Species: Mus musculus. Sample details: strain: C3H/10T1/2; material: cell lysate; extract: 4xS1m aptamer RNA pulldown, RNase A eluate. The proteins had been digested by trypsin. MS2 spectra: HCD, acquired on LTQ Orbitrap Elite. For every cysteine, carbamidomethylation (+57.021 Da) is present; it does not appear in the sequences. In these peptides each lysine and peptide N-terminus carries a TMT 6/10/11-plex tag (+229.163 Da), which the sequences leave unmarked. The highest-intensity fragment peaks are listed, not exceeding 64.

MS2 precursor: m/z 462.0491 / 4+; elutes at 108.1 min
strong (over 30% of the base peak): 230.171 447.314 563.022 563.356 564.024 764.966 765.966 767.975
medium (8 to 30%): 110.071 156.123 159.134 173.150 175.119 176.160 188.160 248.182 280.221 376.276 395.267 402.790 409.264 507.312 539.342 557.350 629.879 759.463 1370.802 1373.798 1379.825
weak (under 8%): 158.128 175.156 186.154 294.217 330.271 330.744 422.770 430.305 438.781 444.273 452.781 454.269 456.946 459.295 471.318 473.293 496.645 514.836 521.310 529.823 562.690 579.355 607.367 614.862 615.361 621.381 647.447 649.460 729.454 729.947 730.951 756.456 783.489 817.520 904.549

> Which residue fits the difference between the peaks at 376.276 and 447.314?
The gap amounts to 71.038; the matching residue is alanine (A) at residue mass 71.037.

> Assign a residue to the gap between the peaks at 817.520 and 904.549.
The match is serine (S): gap 87.029, residue mass 87.032.

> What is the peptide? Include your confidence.
KTESHKAK
Chance of being right: 99%

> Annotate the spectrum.
110.071 = imm. H | 230.171 = cleaved tag | 294.217 = b1^2 | 376.276 = y1 | 402.790 = y3^2 | 409.264 = b3^2 | 447.314 = y2 | 452.781 = b4^2 | 471.318 = y4^2 | 514.836 = y5^2 | 521.310 = b5^2 | 579.355 = y6^2 | 629.879 = y7^2 | 817.520 = b3 | 904.549 = b4